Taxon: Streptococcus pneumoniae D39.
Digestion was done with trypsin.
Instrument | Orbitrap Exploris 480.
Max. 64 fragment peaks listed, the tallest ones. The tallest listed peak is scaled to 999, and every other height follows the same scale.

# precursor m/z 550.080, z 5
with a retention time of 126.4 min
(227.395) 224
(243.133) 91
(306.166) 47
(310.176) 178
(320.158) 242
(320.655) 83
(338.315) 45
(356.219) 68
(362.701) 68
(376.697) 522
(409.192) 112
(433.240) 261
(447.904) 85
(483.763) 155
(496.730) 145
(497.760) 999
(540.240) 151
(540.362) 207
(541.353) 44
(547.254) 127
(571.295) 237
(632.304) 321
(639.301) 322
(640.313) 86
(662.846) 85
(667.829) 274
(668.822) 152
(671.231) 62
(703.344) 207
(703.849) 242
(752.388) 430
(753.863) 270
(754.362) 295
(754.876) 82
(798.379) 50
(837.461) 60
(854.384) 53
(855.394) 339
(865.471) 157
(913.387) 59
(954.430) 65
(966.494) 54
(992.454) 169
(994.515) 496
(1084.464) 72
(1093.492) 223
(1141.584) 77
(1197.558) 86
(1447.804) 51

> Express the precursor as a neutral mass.
2745.364 Da, which is the difference m/z − 1.00728 multiplied by 5.

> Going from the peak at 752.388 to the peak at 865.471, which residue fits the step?
A residue mass of 113.084, that of leucine or isoleucine (L/I), matches the observed gap of 113.083.

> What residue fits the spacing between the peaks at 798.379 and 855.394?
Gap: 57.015 | Match: glycine (G) | Residue mass: 57.021

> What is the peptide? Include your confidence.
RDHMVLLEFVTAAGITHGMDELYK (prob. 0.99)

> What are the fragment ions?
243.133 internal LE, 310.176 y2, 320.158 b5 2+, 356.219 internal LLE, 376.697 b6 2+, 409.192 b3, 433.240 b7 2+, 447.904 b11 3+, 496.730 y8 2+, 497.760 b8 2+, 540.240 b4, 547.254 y9 2+, 571.295 b9 2+, 632.304 y11 2+, 639.301 b5, 662.846 b11-NH3 2+, 667.829 y12 2+, 703.344 y13 2+, 703.849 y13 2+ isotope, 752.388 b6, 753.863 y14 2+, 754.362 y14 2+ isotope, 798.379 y6, 855.394 y7, 865.471 b7, 966.494 b18-NH3 2+, 992.454 y8, 994.515 b8, 1093.492 y9, 1141.584 b9